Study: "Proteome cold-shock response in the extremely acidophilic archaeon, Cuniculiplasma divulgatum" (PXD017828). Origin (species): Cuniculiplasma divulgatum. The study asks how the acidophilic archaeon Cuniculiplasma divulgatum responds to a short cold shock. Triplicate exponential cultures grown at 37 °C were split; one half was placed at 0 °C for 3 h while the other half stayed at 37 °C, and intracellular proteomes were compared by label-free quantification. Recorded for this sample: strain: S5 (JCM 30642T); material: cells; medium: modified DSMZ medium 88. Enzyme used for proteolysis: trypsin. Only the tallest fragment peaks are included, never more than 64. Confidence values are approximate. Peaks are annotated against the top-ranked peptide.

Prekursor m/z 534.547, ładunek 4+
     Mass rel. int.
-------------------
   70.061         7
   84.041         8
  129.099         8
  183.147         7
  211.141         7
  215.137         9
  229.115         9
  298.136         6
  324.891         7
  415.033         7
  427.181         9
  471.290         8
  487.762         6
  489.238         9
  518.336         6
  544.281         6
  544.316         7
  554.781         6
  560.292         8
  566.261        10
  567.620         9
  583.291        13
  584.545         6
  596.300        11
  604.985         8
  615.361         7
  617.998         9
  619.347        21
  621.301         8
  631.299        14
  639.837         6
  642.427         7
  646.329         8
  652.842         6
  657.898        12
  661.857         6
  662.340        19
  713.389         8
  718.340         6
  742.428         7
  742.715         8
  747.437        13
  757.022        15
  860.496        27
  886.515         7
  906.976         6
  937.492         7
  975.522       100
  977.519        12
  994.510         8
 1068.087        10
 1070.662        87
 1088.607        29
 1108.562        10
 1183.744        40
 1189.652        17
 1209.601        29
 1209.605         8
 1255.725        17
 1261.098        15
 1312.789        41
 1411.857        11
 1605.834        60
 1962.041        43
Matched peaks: 487.76 y8²⁺, 1068.09 precursor²⁺
Match: IHIDPFKPVNEQINMVLK, about even, 60%
Neutral mass: 2134.159 Da